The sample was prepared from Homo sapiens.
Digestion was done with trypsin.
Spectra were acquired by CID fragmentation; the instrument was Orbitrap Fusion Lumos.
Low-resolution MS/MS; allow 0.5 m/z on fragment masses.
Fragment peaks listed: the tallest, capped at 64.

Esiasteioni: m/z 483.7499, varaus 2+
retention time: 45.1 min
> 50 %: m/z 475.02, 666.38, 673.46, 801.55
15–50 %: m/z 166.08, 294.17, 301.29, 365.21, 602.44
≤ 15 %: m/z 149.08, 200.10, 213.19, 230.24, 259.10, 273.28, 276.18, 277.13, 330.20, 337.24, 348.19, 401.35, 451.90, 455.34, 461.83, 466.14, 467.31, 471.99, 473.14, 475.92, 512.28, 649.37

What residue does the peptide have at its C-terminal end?
Methionine, M.

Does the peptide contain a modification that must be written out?
Yes, it carries a TMT 6/10/11-plex tag on the N-terminus and oxidation on M7.

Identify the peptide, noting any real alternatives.
1. [TMT6plex]-APGFAQM[Oxidation] (high)

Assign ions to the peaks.
801.55 b6, 673.46 b5, 475.02 precursor-H2O^2, 666.38 y6, 301.29 b1, 602.44 b4, 294.17 y2, 166.08 y1, 365.21 y3, 277.13 y2-NH3, 276.18 y2-H2O, 348.19 y3-NH3, 455.34 b3, 649.37 y6-NH3, 273.28 a1

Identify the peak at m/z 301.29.
The ion at m/z 301.29 is b1, corresponding to the first residue (A), charge 1+.

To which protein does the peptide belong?
T-complex protein 1 subunit theta (CCT8, P50990), residues 8 to 14.

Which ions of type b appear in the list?
b1, b3, b4, b5 and b6.

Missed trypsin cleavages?
No missed sites.